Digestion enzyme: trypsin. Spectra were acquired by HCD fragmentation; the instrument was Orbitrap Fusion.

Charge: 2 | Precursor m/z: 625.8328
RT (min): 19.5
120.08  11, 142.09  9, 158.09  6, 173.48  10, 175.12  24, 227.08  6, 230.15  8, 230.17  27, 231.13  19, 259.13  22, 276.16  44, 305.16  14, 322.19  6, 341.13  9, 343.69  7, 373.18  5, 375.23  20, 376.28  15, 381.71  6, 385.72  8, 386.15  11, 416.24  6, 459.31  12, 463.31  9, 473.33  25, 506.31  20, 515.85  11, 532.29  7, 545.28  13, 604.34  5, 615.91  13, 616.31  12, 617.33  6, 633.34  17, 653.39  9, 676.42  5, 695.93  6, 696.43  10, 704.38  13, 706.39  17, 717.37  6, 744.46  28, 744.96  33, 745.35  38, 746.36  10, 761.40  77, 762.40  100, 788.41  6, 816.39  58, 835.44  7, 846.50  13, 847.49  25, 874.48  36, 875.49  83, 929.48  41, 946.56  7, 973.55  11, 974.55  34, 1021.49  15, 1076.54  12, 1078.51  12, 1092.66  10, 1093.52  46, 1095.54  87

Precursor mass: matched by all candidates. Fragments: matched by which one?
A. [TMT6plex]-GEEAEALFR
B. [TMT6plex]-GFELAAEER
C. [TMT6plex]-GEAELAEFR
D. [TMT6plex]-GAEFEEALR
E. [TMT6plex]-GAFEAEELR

(A)
b and y ions matched to peaks: 12 for A, 2 for B, 7 for C, 3 for D and 4 for E.

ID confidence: 99%
Assigned peaks: 816.39 -> b6 | 929.48 -> b7 | 745.35 -> b5 | 230.17 -> cleaved tag | 175.12 -> y1 | 506.31 -> y4 | 706.39 -> y6 | 305.16 -> y2-NH3 | 545.28 -> b3 | 1076.54 -> b8 | 616.31 -> b4 | 120.08 -> Imm-F | 835.44 -> y7 | 416.24 -> b2 | 322.19 -> y2 | 158.09 -> y1-NH3 | 617.33 -> precursor-NH3(2+)